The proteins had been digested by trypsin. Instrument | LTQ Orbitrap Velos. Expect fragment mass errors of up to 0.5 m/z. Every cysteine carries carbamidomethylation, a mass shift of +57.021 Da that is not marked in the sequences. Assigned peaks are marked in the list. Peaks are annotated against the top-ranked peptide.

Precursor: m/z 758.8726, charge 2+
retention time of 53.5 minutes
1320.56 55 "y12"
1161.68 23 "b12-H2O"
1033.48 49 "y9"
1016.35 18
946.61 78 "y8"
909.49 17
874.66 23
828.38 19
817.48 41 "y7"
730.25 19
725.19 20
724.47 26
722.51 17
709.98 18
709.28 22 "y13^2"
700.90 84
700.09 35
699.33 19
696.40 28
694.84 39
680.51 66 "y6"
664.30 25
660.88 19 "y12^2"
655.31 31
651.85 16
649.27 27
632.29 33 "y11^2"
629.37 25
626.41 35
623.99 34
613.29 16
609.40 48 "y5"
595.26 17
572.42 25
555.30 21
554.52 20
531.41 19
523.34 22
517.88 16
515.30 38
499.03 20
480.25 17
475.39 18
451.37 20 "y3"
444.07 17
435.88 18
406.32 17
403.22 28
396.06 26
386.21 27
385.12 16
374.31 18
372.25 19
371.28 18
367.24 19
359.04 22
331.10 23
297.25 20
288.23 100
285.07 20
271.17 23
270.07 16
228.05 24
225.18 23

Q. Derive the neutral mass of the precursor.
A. Using (m/z − 1.00728) × 2, the mass is 1515.731 Da.

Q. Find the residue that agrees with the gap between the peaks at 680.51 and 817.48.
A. The spacing of 136.97 matches histidine (H), whose residue mass is 137.06.

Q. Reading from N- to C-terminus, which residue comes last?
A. R, that is, arginine.

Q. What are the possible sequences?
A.
#1 VPGTESEHASAIYR (0.90)

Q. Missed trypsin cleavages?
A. None were missed.

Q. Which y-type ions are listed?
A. y3, y5, y6, y7, y8, y9, y11, y12 and y13.

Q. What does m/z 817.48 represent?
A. The m/z 817.48 peak is y7, meaning the last 7 residues (HASAIYR), charge 1+.